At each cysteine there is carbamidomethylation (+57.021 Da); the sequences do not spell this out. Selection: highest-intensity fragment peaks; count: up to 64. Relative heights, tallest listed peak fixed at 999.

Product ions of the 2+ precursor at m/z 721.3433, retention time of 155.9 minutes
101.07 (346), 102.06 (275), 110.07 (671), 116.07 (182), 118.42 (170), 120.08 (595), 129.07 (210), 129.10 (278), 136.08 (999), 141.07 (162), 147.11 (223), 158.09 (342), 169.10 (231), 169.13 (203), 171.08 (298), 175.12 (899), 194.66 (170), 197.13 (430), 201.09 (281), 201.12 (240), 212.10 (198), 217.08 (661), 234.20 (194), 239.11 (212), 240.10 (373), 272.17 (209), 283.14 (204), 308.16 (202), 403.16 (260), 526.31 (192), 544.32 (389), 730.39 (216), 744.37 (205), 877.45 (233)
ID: TDANYFADQQLR, probability 80%; alternatively none of these, probability 20%
Peaks accounted for:
ion	m/z
immonium Y	136.08
y1+	175.12
b2+	217.08
immonium F	120.08
y4+	544.32
immonium Q	101.07
y1-NH3+	158.09
y7+	877.45
y6+	730.39
y4-H2O+	526.31

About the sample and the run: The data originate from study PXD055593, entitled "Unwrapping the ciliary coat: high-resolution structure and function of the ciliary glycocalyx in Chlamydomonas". The sample originates from Chlamydomonas reinhardtii. The sample: strain: M32; genotype: wild type; material: isolated cilia. Protease used: trypsin. The spectra come from Q Exactive HF, and fragmentation was by HCD.